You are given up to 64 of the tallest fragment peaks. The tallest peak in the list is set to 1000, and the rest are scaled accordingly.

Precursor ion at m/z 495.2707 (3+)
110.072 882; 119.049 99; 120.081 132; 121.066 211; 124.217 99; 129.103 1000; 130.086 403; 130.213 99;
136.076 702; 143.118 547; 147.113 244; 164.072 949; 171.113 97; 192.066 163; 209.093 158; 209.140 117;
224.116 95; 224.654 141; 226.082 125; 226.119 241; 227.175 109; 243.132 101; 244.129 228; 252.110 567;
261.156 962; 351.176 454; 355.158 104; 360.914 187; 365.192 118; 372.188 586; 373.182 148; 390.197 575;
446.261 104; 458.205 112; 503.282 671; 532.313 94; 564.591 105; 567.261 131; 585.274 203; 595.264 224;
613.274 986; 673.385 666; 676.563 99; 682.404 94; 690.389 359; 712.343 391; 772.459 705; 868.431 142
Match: [Formyl]-YGLNHVVGLIENK (confidence 90%)
Theoretical neutral mass: 1482.7831 Da
Matched intensity: 82%
Backbone bonds with an ion: 9 of 12
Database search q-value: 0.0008
From protein: 60S ribosomal protein L8 (SMACR_03419, A0A8S8ZCL8)
Residues: 137-149
Species: Sordaria macrospora
Observed mass: 1482.790 Da
Order not shown by the fragments: G2-H5
What each peak is:
immonium H	110.072
y1-H2O	129.103
y1-NH3	130.086
immonium Y	136.076
internal GL-CO	143.118
y1	147.113
a1	164.072
internal GL	171.113
b1	192.066
internal NH-CO	224.116
internal LI	227.175
internal IE	243.132
y2-NH3	244.129
internal NH	252.110
y2	261.156
internal NHV	351.176
internal LNH	365.192
y3-H2O	372.188
y3	390.197
b4-H2O	458.205
y4	503.282
a5	585.274
b5-H2O	595.264
b5	613.274
y6	673.385
b6	712.343
y7	772.459
b8	868.431

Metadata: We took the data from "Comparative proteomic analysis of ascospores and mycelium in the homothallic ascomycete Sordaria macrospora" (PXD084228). Sampled organism(s): Sordaria macrospora. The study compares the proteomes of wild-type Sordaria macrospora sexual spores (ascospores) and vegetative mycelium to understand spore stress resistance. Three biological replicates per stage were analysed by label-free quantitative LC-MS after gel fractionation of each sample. Sample conditions: genotype: wild type; medium: SWG medium. Proteins were proteolysed with trypsin. Note that the data were acquired on Q Exactive HF with HCD fragmentation.